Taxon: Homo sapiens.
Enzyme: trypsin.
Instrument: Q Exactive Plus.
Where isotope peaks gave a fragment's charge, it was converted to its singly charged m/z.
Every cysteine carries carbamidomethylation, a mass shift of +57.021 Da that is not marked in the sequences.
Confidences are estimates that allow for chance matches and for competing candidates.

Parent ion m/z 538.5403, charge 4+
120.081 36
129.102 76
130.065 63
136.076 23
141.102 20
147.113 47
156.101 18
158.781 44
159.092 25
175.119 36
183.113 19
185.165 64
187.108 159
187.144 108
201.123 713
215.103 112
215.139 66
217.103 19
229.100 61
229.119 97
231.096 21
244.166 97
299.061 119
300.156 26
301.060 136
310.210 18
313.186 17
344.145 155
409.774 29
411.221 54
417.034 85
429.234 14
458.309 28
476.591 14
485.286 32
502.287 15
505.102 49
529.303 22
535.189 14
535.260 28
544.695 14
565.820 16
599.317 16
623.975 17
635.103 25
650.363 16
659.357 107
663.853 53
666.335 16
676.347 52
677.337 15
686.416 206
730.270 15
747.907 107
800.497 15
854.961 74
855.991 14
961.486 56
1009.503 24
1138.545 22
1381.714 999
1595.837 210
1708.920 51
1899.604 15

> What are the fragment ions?
129.102 -> y1-H2O | 147.113 -> y1 | 187.108 -> y3^2 | 187.144 -> internal IT-CO | 201.123 -> a2 | 215.103 -> internal DV | 215.139 -> internal IT | 229.119 -> b2 | 244.166 -> y2 | 313.186 -> internal PSK | 344.145 -> b3 | 429.234 -> internal DVIT | 599.317 -> b11^2 | 747.907 -> y13^2 | 854.961 -> y15^2 | 1381.714 -> y12 | 1595.837 -> y14 | 1708.920 -> y15

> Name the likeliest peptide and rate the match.
- DLDVITIPSKDVVM[Oxidation]VHEPK - high